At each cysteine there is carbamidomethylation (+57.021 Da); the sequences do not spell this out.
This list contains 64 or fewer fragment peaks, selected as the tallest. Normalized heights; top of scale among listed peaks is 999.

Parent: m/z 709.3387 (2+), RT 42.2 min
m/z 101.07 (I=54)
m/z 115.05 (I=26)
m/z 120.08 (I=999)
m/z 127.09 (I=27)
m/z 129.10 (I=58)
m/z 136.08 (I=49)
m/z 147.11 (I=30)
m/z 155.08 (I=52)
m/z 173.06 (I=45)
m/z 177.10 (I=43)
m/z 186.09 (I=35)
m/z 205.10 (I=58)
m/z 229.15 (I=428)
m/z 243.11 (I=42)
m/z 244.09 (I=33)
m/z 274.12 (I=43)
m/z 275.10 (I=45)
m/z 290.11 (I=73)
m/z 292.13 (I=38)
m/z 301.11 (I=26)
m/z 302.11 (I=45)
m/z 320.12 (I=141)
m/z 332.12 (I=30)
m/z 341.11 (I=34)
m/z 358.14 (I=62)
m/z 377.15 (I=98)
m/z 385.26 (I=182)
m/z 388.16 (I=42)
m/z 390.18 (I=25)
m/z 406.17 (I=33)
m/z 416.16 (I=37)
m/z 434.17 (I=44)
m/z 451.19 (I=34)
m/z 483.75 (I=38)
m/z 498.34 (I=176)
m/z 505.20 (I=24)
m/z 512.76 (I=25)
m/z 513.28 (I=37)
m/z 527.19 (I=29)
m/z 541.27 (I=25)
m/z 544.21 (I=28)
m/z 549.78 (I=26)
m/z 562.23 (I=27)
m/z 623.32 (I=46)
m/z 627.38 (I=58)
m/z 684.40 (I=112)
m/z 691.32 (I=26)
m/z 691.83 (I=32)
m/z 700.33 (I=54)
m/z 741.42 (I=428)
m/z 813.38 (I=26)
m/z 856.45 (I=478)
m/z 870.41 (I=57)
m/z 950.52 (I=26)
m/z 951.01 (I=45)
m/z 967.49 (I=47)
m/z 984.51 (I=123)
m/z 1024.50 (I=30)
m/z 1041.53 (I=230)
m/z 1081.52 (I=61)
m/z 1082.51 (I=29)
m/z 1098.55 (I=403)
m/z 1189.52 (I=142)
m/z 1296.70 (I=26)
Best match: DGFGGQDGGELRPL, 99%
Molecular formula: C60H92N18O22; Matched intensity: 85%; Backbone bonds with an ion: 11 of 13; Residues the ladder does not order: D1-G2, P13-L14
Fragment matches: 101.07 = imm Q; 115.05 = internal GG; 120.08 = imm F; 173.06 = b2; 177.10 = internal GF-28; 186.09 = internal GQ; 205.10 = internal GF; 229.15 = y2; 243.11 = internal GGQ; 244.09 = internal QD; 292.13 = a3; 301.11 = internal GQD; 302.11 = b3-18; 320.12 = b3; 358.14 = internal GGQD; 377.15 = b4; 385.26 = y3; 390.18 = internal FGGQ; 406.17 = a5; 416.16 = b5-18; 434.17 = b5; 483.75 = y9-18(2+); 498.34 = y4; 512.76 = y10-17(2+); 541.27 = y11-17(2+); 544.21 = b6-18; 549.78 = y11(2+); 562.23 = b6; 623.32 = y12(2+); 627.38 = y5; 684.40 = y6; 700.33 = precursor-18(2+); 741.42 = y7; 856.45 = y8; 967.49 = y9-17; 984.51 = y9; 1024.50 = y10-17; 1041.53 = y10; 1081.52 = y11-17; 1098.55 = y11; 1189.52 = b12

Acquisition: Organism: Homo sapiens. The peptide ions were fragmented by HCD.